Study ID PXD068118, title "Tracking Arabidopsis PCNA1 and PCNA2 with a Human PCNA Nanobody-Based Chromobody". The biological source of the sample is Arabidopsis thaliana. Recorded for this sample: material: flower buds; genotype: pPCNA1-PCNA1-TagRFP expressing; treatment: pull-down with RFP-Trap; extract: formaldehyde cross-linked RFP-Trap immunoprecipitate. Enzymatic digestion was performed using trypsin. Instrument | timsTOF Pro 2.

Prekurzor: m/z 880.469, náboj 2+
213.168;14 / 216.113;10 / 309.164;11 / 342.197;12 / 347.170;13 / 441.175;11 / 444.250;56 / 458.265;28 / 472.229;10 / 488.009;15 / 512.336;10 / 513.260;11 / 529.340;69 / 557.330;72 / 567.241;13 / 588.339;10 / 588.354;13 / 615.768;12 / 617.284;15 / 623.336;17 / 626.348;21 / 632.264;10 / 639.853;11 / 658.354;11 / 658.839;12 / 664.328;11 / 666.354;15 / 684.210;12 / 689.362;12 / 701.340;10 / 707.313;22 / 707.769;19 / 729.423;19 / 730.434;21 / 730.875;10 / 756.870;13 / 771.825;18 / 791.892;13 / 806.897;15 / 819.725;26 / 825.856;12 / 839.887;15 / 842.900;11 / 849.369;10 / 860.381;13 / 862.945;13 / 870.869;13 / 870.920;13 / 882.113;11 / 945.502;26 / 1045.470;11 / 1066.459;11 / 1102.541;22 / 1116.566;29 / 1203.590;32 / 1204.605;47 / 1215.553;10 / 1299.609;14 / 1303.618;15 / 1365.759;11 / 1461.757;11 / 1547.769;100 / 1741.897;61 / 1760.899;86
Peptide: LVSSGISGNESAEALIGR - very strong
Share of listed intensity explained: 35%
Backbone bonds with an ion: 9 of 17
Neutral mass: 1758.923 Da
Explained peaks: 529.34 [y5], 729.42 [y7], 945.50 [y9], 1116.57 [y11], 1203.59 [y12], 658.84 [y13++], 730.88 [y15++], 1547.77 [y16], 444.25 [b5], 557.33 [b6], 1102.54 [b12], 626.35 [b7-H2O]